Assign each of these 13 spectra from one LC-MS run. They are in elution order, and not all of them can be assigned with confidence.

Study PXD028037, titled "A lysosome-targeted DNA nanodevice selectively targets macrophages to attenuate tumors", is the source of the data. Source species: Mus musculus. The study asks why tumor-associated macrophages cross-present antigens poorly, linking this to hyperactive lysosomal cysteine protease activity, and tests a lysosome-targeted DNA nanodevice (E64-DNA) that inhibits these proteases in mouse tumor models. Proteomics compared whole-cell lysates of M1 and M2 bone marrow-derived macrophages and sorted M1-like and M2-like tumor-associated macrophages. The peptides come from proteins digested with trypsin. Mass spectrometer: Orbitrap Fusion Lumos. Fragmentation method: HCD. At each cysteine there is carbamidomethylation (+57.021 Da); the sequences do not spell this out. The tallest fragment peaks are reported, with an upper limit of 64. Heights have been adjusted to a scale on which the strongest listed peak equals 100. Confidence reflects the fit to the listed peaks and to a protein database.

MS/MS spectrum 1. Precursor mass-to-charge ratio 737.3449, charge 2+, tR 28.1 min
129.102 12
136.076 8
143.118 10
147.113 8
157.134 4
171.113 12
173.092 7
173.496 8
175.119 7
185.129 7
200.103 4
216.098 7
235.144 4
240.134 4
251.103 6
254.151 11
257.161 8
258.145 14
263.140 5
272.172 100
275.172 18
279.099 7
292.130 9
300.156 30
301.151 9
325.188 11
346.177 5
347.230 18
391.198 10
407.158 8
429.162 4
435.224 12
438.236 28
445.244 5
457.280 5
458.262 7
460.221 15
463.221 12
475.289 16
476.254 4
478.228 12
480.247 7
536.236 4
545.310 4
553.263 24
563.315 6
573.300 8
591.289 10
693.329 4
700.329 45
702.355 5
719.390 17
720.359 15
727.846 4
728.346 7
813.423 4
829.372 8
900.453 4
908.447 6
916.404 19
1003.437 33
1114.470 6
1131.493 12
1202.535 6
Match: AVTAQSSEPSEDPR
ID confidence: near certain
Assignments:
| m/z | ion |
|---|---|
| 143.118 | a2 |
| 171.113 | b2 |
| 175.119 | y1 |
| 254.151 | b3-H2O |
| 272.172 | y2 |
| 301.151 | TAQ internal |
| 325.188 | b4-H2O |
| 429.162 | PSED internal |
| 700.329 | y6 |
| 728.346 | prec-H2O²⁺ |
| 829.372 | y7 |
| 916.404 | y8 |
| 1003.437 | y9 |
| 1114.470 | y10-NH3 |
| 1131.493 | y10 |
| 1202.535 | b12 |

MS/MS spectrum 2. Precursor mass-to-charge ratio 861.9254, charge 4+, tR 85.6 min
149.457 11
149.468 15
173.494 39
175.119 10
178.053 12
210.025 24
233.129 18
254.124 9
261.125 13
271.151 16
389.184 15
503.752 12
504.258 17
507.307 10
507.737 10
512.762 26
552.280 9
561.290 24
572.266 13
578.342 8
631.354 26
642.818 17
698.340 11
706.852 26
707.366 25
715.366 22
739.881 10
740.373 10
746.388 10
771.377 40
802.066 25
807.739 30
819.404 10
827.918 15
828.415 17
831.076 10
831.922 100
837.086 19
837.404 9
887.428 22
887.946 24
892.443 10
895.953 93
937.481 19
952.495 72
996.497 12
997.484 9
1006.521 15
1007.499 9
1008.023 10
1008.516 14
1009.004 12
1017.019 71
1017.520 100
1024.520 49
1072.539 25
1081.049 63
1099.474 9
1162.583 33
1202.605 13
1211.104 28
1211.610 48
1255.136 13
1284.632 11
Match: KQHIAETESPYQELQGQRPEVYSDLNTQR
ID confidence: very likely
Assignments:
| m/z | ion |
|---|---|
| 175.119 | y1 |
| 233.129 | PY-CO internal |
| 261.125 | PY internal |
| 389.184 | PYQ internal |
| 503.752 | b9-H2O²⁺ |
| 507.307 | b4 |
| 512.762 | b9²⁺ |
| 552.280 | b14³⁺ |
| 561.290 | b10²⁺ |
| 578.342 | b5 |
| 631.354 | y5 |
| 642.818 | b11²⁺ |
| 698.340 | b12-NH3²⁺ |
| 706.852 | b12²⁺ |
| 746.388 | y6 |
| 771.377 | b13²⁺ |
| 807.739 | y20³⁺ |
| 819.404 | b14-NH3²⁺ |
| 827.918 | b14²⁺ |
| 828.415 | b14²⁺ 13C |
| 831.922 | y14²⁺ |
| 887.428 | y15-NH3²⁺ |
| 895.953 | y15²⁺ |
| 937.481 | b8 |
| 952.495 | y16²⁺ |
| 996.497 | y8 |
| 1006.521 | b9-H2O |
| 1007.499 | b9-NH3 |
| 1008.023 | y17-H2O²⁺ |
| 1008.516 | y17-NH3²⁺ |
| 1017.019 | y17²⁺ |
| 1017.520 | y17²⁺ 13C |
| 1024.520 | b9 |
| 1072.539 | y18-NH3²⁺ |
| 1081.049 | y18²⁺ |
| 1162.583 | y19²⁺ |
| 1202.605 | y20-NH3²⁺ |
| 1211.104 | y20²⁺ |
| 1211.610 | y20²⁺ 13C |
| 1284.632 | b11 |

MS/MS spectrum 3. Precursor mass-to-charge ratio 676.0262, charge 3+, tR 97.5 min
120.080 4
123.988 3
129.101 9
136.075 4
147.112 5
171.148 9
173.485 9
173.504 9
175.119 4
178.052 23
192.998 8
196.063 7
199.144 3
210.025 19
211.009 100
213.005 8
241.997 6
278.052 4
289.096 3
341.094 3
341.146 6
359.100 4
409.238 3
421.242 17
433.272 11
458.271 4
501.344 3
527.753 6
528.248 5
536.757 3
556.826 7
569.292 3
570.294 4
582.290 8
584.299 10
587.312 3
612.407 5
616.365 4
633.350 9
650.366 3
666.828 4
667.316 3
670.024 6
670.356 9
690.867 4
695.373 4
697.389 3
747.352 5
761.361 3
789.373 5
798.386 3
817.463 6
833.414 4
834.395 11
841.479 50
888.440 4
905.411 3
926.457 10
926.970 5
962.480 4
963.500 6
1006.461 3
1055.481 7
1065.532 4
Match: QCSLKPTQEIPQDLQIK
ID confidence: very likely
Assignments:
| m/z | ion |
|---|---|
| 129.101 | y1-H2O |
| 147.112 | y1 |
| 289.096 | b2 |
| 341.146 | PQD internal |
| 359.100 | b3-NH3 |
| 421.242 | y7²⁺ |
| 501.344 | y4 |
| 527.753 | b9-H2O²⁺ |
| 528.248 | b9-NH3²⁺ |
| 536.757 | b9²⁺ |
| 569.292 | PTQEI internal |
| 582.290 | PQDLQ internal |
| 584.299 | b10-H2O²⁺ |
| 616.365 | y5 |
| 670.024 | prec-H2O³⁺ |
| 670.356 | prec-NH3³⁺ |
| 695.373 | PQDLQI internal |
| 798.386 | b7-NH3 |
| 817.463 | y14-NH3²⁺ |
| 841.479 | y7 |
| 1055.481 | b9-NH3 |

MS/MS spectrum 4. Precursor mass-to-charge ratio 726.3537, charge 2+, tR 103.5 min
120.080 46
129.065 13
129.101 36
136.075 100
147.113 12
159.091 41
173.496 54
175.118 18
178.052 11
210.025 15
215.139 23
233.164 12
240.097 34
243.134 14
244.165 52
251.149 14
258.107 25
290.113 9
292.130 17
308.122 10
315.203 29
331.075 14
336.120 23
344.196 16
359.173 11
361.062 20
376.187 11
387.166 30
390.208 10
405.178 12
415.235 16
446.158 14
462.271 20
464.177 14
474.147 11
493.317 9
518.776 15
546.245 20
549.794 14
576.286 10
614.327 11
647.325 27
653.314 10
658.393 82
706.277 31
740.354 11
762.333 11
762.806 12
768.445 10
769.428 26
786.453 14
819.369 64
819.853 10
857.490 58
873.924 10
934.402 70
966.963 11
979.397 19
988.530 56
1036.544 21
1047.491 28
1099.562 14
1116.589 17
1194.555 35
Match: DGYQMAQPVFAPK
ID confidence: near certain
Assignments:
| m/z | ion |
|---|---|
| 120.080 | F immonium |
| 129.101 | y1-H2O |
| 136.075 | Y immonium |
| 147.113 | y1 |
| 244.165 | y2 |
| 308.122 | a3 |
| 315.203 | y3 |
| 336.120 | b3 |
| 344.196 | PVF internal |
| 415.235 | PVFA internal |
| 462.271 | y4 |
| 464.177 | b4 |
| 658.393 | y6 |
| 769.428 | y7-NH3 |
| 786.453 | y7 |
| 857.490 | y8 |
| 988.530 | y9 |
| 1099.562 | y10-NH3 |
| 1116.589 | y10 |

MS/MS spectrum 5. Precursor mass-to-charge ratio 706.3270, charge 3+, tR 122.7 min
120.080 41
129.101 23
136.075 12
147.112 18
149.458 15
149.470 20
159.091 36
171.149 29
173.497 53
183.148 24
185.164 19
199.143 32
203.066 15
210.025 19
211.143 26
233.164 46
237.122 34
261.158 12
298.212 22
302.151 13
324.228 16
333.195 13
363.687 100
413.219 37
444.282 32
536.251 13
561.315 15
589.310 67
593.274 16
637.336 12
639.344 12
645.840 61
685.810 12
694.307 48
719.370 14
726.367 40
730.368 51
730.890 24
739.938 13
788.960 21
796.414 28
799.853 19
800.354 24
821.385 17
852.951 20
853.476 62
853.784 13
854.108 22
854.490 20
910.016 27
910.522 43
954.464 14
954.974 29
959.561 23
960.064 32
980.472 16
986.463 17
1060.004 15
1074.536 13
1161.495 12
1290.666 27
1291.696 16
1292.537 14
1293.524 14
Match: RGDFIHVMDNSDPNWWK
ID confidence: near certain
Assignments:
| m/z | ion |
|---|---|
| 120.080 | F immonium |
| 129.101 | y1-H2O |
| 147.112 | y1 |
| 159.091 | W immonium |
| 333.195 | y2 |
| 363.687 | b6²⁺ |
| 413.219 | b7²⁺ |
| 536.251 | b9²⁺ |
| 561.315 | a5 |
| 589.310 | b5 |
| 593.274 | b10²⁺ |
| 694.307 | b12²⁺ |
| 726.367 | b6 |
| 730.368 | y5 |
| 799.853 | b14²⁺ |
| 800.354 | b14²⁺ 13C |
| 821.385 | y13²⁺ |
| 1161.495 | y9 |
| 1292.537 | y10 |

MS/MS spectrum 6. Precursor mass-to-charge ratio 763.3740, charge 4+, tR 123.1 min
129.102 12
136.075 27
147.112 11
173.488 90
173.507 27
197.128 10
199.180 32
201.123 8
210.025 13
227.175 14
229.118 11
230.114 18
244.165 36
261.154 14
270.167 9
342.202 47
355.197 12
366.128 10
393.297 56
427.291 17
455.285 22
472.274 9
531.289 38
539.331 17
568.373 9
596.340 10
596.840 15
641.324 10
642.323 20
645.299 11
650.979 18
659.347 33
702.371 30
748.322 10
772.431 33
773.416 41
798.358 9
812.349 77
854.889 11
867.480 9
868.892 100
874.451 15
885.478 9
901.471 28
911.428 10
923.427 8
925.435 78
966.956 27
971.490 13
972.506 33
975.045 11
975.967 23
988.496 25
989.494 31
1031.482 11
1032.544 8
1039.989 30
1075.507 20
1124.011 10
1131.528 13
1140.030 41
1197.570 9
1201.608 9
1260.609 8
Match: TENSDRERDVYEELLTQAEIQGNVNK
ID confidence: very likely
Assignments:
| m/z | ion |
|---|---|
| 129.102 | y1-H2O |
| 136.075 | Y immonium |
| 147.112 | y1 |
| 199.180 | LL-CO internal |
| 227.175 | LL internal |
| 230.114 | TQ internal |
| 261.154 | y2 |
| 531.289 | y5 |
| 642.323 | y6-NH3 |
| 650.979 | b16³⁺ |
| 659.347 | y6 |
| 772.431 | y7 |
| 812.349 | b13²⁺ |
| 868.892 | b14²⁺ |
| 901.471 | y8 |
| 925.435 | b15²⁺ |
| 966.956 | b16-H2O²⁺ |
| 972.506 | y9 |
| 975.967 | b16²⁺ |
| 1031.482 | b17-NH3²⁺ |
| 1039.989 | b17²⁺ |
| 1075.507 | b18²⁺ |
| 1131.528 | b19-NH3²⁺ |
| 1140.030 | b19²⁺ |
| 1201.608 | y11 |
| 1260.609 | b21²⁺ |

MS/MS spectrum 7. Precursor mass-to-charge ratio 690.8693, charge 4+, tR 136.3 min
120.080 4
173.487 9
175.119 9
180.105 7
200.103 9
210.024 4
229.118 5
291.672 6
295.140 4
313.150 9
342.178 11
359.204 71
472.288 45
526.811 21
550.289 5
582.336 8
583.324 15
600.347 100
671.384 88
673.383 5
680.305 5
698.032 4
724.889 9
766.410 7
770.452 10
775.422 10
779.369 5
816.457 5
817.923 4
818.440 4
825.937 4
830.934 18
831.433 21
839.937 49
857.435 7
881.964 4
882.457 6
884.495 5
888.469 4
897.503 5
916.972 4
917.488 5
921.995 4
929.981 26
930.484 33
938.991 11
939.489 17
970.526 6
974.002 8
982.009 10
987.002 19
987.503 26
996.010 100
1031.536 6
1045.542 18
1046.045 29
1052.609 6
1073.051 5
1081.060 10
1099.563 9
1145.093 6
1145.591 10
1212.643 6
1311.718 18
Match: LDLERETIELVHTEPTNVAQLPSR
ID confidence: near certain
Assignments:
| m/z | ion |
|---|---|
| 175.119 | y1 |
| 180.105 | y3²⁺ |
| 200.103 | AQ internal |
| 229.118 | b2 |
| 291.672 | y5-H2O²⁺ |
| 295.140 | PTN-H2O internal |
| 313.150 | PTN internal |
| 342.178 | y3-NH3 |
| 359.204 | y3 |
| 472.288 | y4 |
| 550.289 | b9²⁺ |
| 582.336 | y5-H2O |
| 583.324 | y5-NH3 |
| 600.347 | y5 |
| 671.384 | y6 |
| 724.889 | b12²⁺ |
| 766.410 | b13-H2O²⁺ |
| 770.452 | y7 |
| 775.422 | b13²⁺ |
| 830.934 | b14-H2O²⁺ |
| 831.433 | b14-H2O²⁺ 13C |
| 839.937 | b14²⁺ |
| 857.435 | b7 |
| 884.495 | y8 |
| 888.469 | b15²⁺ |
| 929.981 | b16-H2O²⁺ |
| 930.484 | b16-NH3²⁺ |
| 938.991 | b16²⁺ |
| 939.489 | b16²⁺ 13C |
| 970.526 | b8 |
| 987.002 | b17-H2O²⁺ |
| 987.503 | b17-NH3²⁺ |
| 996.010 | b17²⁺ |
| 1045.542 | b18²⁺ |
| 1046.045 | b18²⁺ 13C |
| 1081.060 | b19²⁺ |
| 1099.563 | b9 |
| 1145.093 | b20²⁺ |
| 1145.591 | b20²⁺ 13C |
| 1212.643 | b10 |
| 1311.718 | b11 |

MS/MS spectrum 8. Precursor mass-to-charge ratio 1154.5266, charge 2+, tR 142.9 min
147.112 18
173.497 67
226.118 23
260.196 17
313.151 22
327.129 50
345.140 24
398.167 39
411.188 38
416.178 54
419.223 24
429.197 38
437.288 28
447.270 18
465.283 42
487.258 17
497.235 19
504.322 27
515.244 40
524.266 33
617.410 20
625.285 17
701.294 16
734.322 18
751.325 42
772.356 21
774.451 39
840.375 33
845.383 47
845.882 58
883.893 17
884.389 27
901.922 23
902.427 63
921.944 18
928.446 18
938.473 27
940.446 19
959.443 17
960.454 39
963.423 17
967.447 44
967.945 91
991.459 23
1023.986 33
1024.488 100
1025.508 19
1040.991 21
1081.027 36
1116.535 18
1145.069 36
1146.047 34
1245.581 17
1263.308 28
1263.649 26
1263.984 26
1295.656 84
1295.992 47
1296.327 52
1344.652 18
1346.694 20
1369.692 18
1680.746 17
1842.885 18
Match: (ac)-AVDTLSPDWDFDRVDDGSQK
ID confidence: likely
Assignments:
| m/z | ion |
|---|---|
| 147.112 | y1 |
| 411.188 | b4-H2O |
| 419.223 | y4 |
| 429.197 | b4 |
| 524.266 | b5-H2O |
| 734.322 | y12²⁺ |
| 840.375 | y14²⁺ |
| 883.893 | y15²⁺ |
| 884.389 | y15²⁺ 13C |
Looks chimeric with: WGEAGAEYVVESTGVFTTM(ox)EK, 2+, precursor 1154.03. Ions: y5 625.285, y6 772.356, y8 928.446, b9 963.423

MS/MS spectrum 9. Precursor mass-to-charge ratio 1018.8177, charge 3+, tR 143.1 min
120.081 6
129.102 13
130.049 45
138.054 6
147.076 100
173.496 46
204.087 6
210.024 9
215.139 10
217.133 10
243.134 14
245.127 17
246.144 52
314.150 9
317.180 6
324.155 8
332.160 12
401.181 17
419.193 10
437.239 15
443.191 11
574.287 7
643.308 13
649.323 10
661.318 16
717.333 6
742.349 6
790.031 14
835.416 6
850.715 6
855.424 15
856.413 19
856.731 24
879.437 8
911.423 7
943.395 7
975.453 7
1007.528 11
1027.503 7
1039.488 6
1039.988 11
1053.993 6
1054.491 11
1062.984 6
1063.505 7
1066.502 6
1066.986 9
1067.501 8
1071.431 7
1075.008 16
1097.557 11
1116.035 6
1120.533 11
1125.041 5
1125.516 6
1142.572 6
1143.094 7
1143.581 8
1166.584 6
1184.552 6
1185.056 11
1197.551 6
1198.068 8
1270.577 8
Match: IEPFSSPPELPDVMKPQDSGGSANEQAVQ
ID confidence: very likely
Assignments:
| m/z | ion |
|---|---|
| 120.081 | F immonium |
| 130.049 | y1-NH3 |
| 147.076 | y1 |
| 215.139 | a2 |
| 217.133 | PF-CO internal |
| 243.134 | b2 |
| 245.127 | PF internal |
| 246.144 | y2 |
| 314.150 | PFS-H2O internal |
| 317.180 | y3 |
| 324.155 | PPE internal |
| 332.160 | PFS internal |
| 419.193 | PFSS internal |
| 437.239 | PPEL internal |
| 443.191 | ANEQ internal |
| 574.287 | b5 |
| 643.308 | b6-H2O |
| 661.318 | b6 |
| 855.424 | b8 |
| 1039.488 | b19-NH3²⁺ |
| 1039.988 | b19-NH3²⁺ 13C |
| 1067.501 | b20-H2O²⁺ |
| 1097.557 | b10 |

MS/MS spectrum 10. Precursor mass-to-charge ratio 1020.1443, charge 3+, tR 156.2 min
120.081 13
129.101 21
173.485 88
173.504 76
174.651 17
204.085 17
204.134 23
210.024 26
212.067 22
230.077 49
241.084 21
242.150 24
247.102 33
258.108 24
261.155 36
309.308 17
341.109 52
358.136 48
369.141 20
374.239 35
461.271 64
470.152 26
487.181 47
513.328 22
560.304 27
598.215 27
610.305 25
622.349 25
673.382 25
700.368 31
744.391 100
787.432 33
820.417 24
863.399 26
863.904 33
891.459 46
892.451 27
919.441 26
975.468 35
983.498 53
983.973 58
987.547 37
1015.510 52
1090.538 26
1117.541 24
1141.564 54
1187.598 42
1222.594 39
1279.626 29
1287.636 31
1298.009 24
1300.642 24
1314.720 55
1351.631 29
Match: DNQEQYTTIQIANMMEEKFPADSGLGK
ID confidence: very likely
Assignments:
| m/z | ion |
|---|---|
| 120.081 | F immonium |
| 129.101 | y1-H2O |
| 204.134 | y2 |
| 212.067 | b2-H2O |
| 230.077 | b2 |
| 341.109 | b3-NH3 |
| 358.136 | b3 |
| 374.239 | y4 |
| 461.271 | y5 |
| 470.152 | b4-NH3 |
| 487.181 | b4 |
| 598.215 | b5-NH3 |
| 744.391 | y8 |
| 891.459 | y9 |
| 919.441 | y17²⁺ |
| 1090.538 | y20²⁺ |
| 1222.594 | y22²⁺ |

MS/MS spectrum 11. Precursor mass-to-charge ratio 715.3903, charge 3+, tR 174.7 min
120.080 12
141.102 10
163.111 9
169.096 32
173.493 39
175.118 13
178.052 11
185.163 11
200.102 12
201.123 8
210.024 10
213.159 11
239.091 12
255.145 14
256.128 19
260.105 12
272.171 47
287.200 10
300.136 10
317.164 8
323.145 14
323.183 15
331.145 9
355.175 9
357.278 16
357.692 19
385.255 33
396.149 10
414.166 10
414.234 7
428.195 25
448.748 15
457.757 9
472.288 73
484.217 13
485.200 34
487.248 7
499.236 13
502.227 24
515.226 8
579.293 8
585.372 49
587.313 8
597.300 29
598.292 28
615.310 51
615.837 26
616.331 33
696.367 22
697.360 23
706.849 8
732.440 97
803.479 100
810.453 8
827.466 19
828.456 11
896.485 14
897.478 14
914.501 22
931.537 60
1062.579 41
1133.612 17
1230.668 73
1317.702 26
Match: QASSGAIVLSPAMQAFISLPR
ID confidence: near certain
Assignments:
| m/z | ion |
|---|---|
| 120.080 | F immonium |
| 141.102 | PA-CO internal |
| 169.096 | PA internal |
| 175.118 | y1 |
| 185.163 | IV-CO internal |
| 200.102 | b2 |
| 201.123 | LS internal |
| 213.159 | IV internal |
| 255.145 | y2-NH3 |
| 256.128 | SPA internal |
| 260.105 | MQ internal |
| 272.171 | y2 |
| 300.136 | PAM internal |
| 331.145 | AMQ internal |
| 385.255 | y3 |
| 414.166 | b5-NH3 |
| 428.195 | PAMQ internal |
| 457.757 | y8-NH3²⁺ |
| 472.288 | y4 |
| 484.217 | b6-H2O |
| 485.200 | b6-NH3 |
| 499.236 | PAMQA internal |
| 502.227 | b6 |
| 585.372 | y5 |
| 587.313 | a7 |
| 597.300 | b7-H2O |
| 615.310 | b7 |
| 615.837 | y11²⁺ |
| 696.367 | b8-H2O |
| 697.360 | b8-NH3 |
| 732.440 | y6 |
| 803.479 | y7 |
| 827.466 | b9 |
| 896.485 | b10-H2O |
| 897.478 | b10-NH3 |
| 914.501 | b10 |
| 931.537 | y8 |
| 1062.579 | y9 |
| 1133.612 | y10 |
| 1230.668 | y11 |
| 1317.702 | y12 |

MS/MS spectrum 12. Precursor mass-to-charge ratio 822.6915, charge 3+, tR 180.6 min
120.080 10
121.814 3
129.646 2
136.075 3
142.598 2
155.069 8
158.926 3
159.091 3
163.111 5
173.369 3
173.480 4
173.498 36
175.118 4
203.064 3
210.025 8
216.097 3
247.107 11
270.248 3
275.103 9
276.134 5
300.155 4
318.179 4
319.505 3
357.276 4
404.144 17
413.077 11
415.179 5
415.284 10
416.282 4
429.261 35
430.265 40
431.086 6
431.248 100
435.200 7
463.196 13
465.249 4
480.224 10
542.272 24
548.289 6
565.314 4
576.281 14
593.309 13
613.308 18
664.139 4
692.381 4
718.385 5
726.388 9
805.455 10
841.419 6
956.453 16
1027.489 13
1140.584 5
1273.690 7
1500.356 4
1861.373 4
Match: (pyro)-QYEMDSQFQGELADDLAGFYR
ID confidence: near certain
Assignments:
| m/z | ion |
|---|---|
| 120.080 | F immonium |
| 136.075 | Y immonium |
| 175.118 | y1 |
| 247.107 | a2 |
| 275.103 | b2 |
| 276.134 | AGF internal |
| 300.155 | GEL internal |
| 404.144 | b3 |
| 415.179 | LADD internal |
| 542.272 | y4 |
| 613.308 | y5 |
| 726.388 | y6 |
| 841.419 | y7 |
| 956.453 | y8 |
| 1027.489 | y9 |

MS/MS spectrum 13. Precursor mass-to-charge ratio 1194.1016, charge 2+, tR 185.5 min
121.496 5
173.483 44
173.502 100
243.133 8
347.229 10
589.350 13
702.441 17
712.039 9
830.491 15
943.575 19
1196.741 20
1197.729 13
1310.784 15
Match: ELDLSNNCMGGPGVLQLLESLK
ID confidence: very likely
Assignments:
| m/z | ion |
|---|---|
| 243.133 | b2 |
| 347.229 | y3 |
| 589.350 | y5 |
| 702.441 | y6 |
| 830.491 | y7 |
| 943.575 | y8 |
| 1196.741 | y11 |
| 1310.784 | y13 |